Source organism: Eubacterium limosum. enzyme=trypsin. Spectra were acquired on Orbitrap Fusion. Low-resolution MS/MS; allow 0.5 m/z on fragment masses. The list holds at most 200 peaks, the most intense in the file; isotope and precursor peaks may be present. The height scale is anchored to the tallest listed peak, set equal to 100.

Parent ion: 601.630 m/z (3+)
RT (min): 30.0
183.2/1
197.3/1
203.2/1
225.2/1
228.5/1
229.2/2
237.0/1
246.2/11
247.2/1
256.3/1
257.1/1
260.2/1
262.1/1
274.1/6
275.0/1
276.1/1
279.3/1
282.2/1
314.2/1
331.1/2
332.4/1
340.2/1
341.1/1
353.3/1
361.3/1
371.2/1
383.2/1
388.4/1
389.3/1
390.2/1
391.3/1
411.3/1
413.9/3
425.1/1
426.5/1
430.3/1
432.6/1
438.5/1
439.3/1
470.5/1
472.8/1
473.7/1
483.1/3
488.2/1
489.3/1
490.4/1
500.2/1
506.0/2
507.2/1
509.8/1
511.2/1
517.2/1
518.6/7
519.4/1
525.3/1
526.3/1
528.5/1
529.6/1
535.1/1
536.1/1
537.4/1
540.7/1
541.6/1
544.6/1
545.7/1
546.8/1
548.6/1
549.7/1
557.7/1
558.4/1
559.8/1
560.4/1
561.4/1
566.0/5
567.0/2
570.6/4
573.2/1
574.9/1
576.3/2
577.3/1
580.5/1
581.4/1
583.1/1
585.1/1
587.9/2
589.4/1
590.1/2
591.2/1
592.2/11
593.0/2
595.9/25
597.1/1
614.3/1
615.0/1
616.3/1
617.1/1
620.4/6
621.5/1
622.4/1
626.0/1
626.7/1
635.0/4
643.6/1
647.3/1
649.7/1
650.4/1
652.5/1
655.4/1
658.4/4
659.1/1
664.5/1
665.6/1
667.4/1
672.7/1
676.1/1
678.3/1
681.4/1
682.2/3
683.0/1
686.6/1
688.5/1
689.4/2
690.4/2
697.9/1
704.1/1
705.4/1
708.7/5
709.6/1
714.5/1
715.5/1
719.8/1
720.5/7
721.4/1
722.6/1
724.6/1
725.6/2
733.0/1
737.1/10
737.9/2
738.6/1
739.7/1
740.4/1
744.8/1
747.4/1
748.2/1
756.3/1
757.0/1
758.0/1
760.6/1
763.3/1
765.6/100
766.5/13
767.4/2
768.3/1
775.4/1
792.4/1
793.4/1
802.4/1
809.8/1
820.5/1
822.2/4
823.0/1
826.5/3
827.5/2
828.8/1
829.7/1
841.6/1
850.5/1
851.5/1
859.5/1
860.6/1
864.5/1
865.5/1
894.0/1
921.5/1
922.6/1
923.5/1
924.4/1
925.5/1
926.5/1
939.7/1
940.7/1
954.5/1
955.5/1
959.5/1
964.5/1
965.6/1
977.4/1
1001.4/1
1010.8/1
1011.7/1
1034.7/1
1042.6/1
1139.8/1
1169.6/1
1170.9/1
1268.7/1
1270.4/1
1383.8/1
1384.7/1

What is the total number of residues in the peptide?
16 amino acid residues.

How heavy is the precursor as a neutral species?
1801.868 Da, the result of (m/z minus 1.00728) times 3.

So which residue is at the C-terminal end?
Lysine, K.

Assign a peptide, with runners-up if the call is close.
C(cam)LGGFEEAIHISQVDK
Estimated probability: 99%
Close rivals: none in contention

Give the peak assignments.
246.2 a2+ | 274.1 b2+ | 413.9 y7++ | 506.0 y9++ | 570.6 y10++ | 595.9 p-H2O+++ | 635.0 y11++ | 689.4 y6+ | 708.7 y12++ | 737.1 y13++ | 765.6 y14++ | 822.2 y15++ | 826.5 y7+ | 827.5 y7+ isotope

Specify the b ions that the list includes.
b2.

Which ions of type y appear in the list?
y6, y7, y9, y10, y11, y12, y13, y14 and y15.